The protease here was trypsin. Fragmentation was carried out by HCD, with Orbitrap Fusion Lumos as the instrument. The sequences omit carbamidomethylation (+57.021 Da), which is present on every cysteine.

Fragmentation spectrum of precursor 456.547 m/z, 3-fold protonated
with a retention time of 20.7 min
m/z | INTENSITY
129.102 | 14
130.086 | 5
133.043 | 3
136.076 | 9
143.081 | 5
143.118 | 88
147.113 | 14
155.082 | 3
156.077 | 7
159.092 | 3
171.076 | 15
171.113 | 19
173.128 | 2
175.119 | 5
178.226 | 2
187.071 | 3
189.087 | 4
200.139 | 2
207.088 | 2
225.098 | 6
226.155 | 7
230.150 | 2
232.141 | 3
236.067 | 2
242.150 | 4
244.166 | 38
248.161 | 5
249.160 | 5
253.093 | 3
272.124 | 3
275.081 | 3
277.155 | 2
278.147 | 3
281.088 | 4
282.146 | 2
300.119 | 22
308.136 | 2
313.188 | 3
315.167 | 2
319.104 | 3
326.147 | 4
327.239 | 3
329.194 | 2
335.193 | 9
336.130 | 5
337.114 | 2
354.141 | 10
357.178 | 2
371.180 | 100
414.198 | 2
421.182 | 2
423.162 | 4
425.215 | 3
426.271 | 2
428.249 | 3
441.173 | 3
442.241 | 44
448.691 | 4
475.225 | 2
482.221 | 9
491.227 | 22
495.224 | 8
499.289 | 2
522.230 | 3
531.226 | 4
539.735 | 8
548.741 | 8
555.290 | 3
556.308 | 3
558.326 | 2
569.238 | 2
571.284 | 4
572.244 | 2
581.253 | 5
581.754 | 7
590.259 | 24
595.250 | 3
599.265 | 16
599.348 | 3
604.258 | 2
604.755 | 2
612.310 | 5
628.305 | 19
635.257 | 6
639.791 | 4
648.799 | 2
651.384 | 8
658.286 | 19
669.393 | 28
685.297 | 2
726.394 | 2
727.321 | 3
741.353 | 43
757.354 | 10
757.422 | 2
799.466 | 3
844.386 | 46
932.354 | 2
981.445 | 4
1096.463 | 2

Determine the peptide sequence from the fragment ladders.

From precursor m/z 456.547 and charge 3+, the neutral mass comes to 1366.619 Da.

Reading the y ions from the C-terminus, with water plus a proton (19.018) as the start:
y1 147.113: +128.095 = K
y2 248.161: +101.048 = T
y3 335.193: +87.032 = S
y4 495.224: +160.031 = C(+57.02)
y5 658.286: +163.062 = Y
y6 757.354: +99.068 = V
y7 844.386: +87.032 = S
y8 981.445: +137.059 = H
Final y -> MH+: 386.18 = an unread stretch

Reading, N- to C-terminus: [386.18]HSVYCSTK (unresolved stretches are given as masses).

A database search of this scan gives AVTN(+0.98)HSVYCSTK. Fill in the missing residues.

- AVTN(+0.98): calculated 386.180, observed 386.18
Its calculated mass is 1366.619 Da, and the precursor gives 1366.619.

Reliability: almost certain
Fragment annotation: y1-H2O+ (129.10) | y1-NH3+ (130.09) | imm. C(cam) (133.04) | imm. Y (136.08) | a2+ (143.12) | y1+ (147.11) | int ST-H2O (171.08) | b2+ (171.11) | int ST (189.09) | int HS-H2O (207.09) | int HS (225.10) | y2-H2O+ (230.15) | a3+ (244.17) | y2+ (248.16) | int N(+0.98)H (253.09) | y3+ (335.19) | int TN(+0.98)H-H2O (336.13) | int TN(+0.98)H (354.14) | int TN(+0.98)HS (441.17) | y8-H2O++ (482.22) | y8++ (491.23) | y4+ (495.22) | y9-H2O++ (539.74) | y9++ (548.74) | y10-H2O++ (590.26) | y10++ (599.27) | y11-H2O++ (639.79) | y11++ (648.80) | y5+ (658.29) | y6+ (757.35) | y7+ (844.39) | y8+ (981.45)